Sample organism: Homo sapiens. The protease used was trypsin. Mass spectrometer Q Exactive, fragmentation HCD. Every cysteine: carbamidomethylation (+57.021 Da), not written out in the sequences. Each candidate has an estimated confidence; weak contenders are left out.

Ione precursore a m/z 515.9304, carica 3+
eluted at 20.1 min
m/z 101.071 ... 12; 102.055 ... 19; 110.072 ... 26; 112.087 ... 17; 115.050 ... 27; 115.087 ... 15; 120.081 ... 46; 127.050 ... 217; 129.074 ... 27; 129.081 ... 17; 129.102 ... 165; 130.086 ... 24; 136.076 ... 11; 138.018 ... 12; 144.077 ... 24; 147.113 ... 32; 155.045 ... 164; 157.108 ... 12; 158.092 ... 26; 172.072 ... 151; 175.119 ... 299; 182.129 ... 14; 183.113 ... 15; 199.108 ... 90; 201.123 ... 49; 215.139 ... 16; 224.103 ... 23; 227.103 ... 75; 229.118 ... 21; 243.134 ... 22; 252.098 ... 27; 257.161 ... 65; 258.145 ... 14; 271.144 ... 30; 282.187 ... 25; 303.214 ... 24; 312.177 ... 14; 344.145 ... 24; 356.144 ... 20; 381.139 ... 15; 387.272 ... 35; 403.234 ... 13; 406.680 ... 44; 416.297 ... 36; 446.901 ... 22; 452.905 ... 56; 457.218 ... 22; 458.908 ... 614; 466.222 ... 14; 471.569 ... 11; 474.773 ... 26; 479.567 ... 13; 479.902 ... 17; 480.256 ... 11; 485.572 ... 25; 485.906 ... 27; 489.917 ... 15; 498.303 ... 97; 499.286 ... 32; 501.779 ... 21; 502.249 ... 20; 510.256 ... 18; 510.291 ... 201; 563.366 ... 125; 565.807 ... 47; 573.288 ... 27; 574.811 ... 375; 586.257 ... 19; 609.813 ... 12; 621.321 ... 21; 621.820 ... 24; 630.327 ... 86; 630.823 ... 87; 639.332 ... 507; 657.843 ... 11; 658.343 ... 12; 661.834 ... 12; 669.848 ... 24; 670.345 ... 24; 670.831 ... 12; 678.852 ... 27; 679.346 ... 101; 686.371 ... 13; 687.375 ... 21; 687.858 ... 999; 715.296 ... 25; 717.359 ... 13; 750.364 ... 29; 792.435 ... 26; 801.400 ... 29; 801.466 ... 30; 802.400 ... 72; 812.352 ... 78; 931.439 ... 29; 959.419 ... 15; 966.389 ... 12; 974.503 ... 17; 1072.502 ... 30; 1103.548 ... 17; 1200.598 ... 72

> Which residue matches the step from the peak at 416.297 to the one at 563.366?
A gap of 147.069 fits phenylalanine (F), residue mass 147.068.

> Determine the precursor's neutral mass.
First m/z − 1.00728, then × 3: 1544.769 Da.

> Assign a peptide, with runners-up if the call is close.
GNPEEARNDFLKR
Conf.: 0.99

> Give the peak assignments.
687.858  y11++
458.908  y11+++
639.332  y10++
574.811  y9++
175.119  y1
510.291  y8++
155.045  b2-NH3
172.072  b2
563.366  y4
679.346  y11-NH3++
199.108  internal-PE-CO
630.823  y10-NH3++
630.327  y10-H2O++
227.103  internal-PE
565.807  y9-H2O++
120.081  F immonium
416.297  y3
678.852  y11-H2O++
252.098  b3-NH3
474.773  y7++
158.092  y1-NH3
792.435  y6
282.187  y4++
303.214  y2
144.077  a2
457.218  internal-ARND
501.779  y8-NH3++
356.144  internal-PEE
102.055  E immonium
510.256  precursor-NH3+++
112.087  R-NH3 immonium
381.139  b4-NH3
157.108  y1-H2O
966.389  b9-NH3